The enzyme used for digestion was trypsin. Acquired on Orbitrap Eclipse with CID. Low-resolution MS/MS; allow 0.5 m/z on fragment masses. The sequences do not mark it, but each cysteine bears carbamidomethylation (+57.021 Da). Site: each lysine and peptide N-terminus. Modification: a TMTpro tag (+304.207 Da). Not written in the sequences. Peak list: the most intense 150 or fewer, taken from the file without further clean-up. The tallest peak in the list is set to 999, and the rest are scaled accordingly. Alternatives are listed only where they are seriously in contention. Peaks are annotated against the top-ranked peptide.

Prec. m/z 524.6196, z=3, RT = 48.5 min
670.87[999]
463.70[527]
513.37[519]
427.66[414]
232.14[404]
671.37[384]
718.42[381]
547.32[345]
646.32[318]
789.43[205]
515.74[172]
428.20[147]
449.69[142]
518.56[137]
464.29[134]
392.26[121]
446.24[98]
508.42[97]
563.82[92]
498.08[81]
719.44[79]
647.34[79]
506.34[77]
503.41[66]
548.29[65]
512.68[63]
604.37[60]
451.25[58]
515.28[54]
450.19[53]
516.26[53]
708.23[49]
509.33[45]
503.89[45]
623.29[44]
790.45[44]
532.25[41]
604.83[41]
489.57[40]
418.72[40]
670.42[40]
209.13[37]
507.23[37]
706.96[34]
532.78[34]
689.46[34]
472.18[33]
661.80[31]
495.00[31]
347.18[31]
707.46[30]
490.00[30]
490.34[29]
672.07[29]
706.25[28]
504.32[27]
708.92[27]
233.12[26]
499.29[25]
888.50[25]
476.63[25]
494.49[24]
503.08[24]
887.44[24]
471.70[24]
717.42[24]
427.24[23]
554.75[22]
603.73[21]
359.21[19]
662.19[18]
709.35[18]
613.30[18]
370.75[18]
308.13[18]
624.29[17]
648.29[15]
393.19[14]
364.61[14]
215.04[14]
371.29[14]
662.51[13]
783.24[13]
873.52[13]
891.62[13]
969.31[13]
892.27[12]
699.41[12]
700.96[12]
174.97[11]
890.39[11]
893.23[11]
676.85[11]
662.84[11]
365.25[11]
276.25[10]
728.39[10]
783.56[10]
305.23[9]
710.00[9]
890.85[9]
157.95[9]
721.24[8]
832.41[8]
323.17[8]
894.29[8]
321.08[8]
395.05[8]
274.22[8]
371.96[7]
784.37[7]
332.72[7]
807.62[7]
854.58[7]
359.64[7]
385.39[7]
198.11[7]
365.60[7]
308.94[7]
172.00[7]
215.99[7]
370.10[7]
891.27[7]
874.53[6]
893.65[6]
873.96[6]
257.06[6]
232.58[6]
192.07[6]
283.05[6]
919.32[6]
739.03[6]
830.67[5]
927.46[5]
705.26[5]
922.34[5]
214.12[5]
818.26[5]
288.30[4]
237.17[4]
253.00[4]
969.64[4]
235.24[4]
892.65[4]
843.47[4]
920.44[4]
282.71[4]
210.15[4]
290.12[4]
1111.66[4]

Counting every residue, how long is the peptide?
Peptide length = 12 residues.

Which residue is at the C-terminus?
R, that is, arginine.

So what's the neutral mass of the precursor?
The expression (m/z − 1.00728) × 3 evaluates to 1570.837 Da.

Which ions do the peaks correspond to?
232.14 (y_2 +GR), 347.18 (y_3 +D), 446.24 (y_4 +V), 547.32 (y_5 +T), 646.32 (y_6 +V), 392.26 (y_7++ +H), 427.66 (y_8++ +A), 718.42 (b_4), 789.43 (b_5 +A), 463.70 (b_6++ +H), 513.37 (b_7++ +V), 563.82 (b_8++ +T), 670.87 (b_10++ +VD), 518.56 (precursor-H2O+++), 548.29 (y_5 isotope), 647.34 (y_6 isotope), 719.44 (b_4 isotope), 790.45 (b_5 isotope)

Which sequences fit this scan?
QGLDAHVTVDGR 99%

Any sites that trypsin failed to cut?
There are none.